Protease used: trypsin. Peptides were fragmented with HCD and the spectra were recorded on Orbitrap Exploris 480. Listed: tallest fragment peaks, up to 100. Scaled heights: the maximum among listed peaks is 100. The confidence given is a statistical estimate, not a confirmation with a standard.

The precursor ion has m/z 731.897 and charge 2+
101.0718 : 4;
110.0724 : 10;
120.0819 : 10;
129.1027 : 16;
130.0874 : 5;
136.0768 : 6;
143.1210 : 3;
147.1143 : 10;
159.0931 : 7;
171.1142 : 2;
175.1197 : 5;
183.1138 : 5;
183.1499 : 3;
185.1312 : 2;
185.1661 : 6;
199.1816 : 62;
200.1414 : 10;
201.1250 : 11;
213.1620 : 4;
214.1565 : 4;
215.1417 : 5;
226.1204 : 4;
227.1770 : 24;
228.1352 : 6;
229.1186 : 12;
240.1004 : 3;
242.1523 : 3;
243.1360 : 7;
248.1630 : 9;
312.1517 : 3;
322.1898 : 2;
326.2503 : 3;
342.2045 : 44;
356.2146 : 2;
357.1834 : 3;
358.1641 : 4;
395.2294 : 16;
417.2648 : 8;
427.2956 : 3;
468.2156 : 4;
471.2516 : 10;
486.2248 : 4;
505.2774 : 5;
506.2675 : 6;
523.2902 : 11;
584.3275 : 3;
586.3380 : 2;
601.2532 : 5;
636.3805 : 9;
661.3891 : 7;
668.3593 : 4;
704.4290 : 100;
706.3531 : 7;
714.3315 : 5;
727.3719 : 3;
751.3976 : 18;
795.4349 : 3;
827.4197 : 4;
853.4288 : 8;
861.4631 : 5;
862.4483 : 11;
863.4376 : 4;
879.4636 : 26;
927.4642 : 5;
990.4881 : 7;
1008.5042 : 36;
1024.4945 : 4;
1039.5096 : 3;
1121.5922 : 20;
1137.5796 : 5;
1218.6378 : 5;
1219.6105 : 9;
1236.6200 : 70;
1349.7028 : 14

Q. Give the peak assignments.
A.
* 101.0718 = imm(Q)
* 120.0819 = imm(F)
* 129.1027 = y1-H2O
* 130.0874 = y1-NH3
* 147.1143 = y1
* 199.1816 = a2
* 201.1250 = internal-LD-CO
* 214.1565 = internal-LQ-CO
* 215.1417 = internal-LE-CO
* 227.1770 = b2
* 229.1186 = internal-LD
* 242.1523 = internal-LQ
* 243.1360 = internal-LE
* 248.1630 = y2
* 342.2045 = b3
* 358.1641 = internal-DLE
* 395.2294 = y3
* 471.2516 = internal-LDLE
* 486.2248 = internal-DLEQ
* 505.2774 = y4-H2O
* 506.2675 = y4-NH3
* 523.2902 = y4
* 584.3275 = b5
* 636.3805 = y5
* 751.3976 = y6
* 827.4197 = b7
* 879.4636 = y7
* 990.4881 = y8-H2O
* 1008.5042 = y8
* 1121.5922 = y9
* 1236.6200 = y10
* 1349.7028 = y11

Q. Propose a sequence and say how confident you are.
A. {"ILDLEQDLQFTK": "confident"}

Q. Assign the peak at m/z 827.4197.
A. m/z 827.4197 is identified as b7, representing the first 7 residues (ILDLEQD), charge 1+.

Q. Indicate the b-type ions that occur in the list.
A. b2, b3, b5 and b7.

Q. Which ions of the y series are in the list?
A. y1, y2, y3, y4, y5, y6, y7, y8, y9, y10 and y11.

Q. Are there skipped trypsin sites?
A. Zero missed sites.